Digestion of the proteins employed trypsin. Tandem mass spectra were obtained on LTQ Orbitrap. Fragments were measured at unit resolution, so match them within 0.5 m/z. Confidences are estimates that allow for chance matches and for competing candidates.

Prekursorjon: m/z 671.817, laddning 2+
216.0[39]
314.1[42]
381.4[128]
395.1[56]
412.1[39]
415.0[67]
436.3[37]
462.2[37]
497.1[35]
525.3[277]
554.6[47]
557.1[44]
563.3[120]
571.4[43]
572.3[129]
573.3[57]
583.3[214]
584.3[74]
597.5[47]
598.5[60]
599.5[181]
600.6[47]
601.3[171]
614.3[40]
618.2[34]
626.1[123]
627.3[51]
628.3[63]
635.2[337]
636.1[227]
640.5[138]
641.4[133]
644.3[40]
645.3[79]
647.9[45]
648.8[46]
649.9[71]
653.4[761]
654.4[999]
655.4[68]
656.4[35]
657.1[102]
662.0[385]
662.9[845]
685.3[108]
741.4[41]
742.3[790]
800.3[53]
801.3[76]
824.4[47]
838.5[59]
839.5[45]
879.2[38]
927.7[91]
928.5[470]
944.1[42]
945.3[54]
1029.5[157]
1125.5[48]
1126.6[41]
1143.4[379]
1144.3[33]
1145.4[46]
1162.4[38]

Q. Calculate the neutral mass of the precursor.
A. It is 1341.619 Da, since (m/z − 1.00728) × 2 gives that value.

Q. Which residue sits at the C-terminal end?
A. The residue is arginine (R).

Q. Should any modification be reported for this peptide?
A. Yes, the peptide carries carbamidomethylation on C7 and a heavy SILAC label on R12.

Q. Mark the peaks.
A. 381.4: y3 +SLR[+6.0201], 525.3: y5 +GS, 685.3: y6 +C[+57.0215], 742.3: y7 +G, 928.5: y8 +W, 1029.5: y9 +T, 1143.4: y10 +N, 572.3: y10++, 314.1: b3 +AQN, 601.3: b5 +TW, 1162.4: b11, 1125.5: y10-H2O, 563.3: y10-H2O++, 583.3: b5-H2O, 800.3: b7-H2O, 801.3: b7-NH3, 945.3: b9-NH3, 1145.4: b11-NH3, 662.9: precursor-H2O++, 1144.3: y10 iso1

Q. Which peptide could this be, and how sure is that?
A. AQNTWGC[+57.0215]GSSLR[+6.0201] (99%)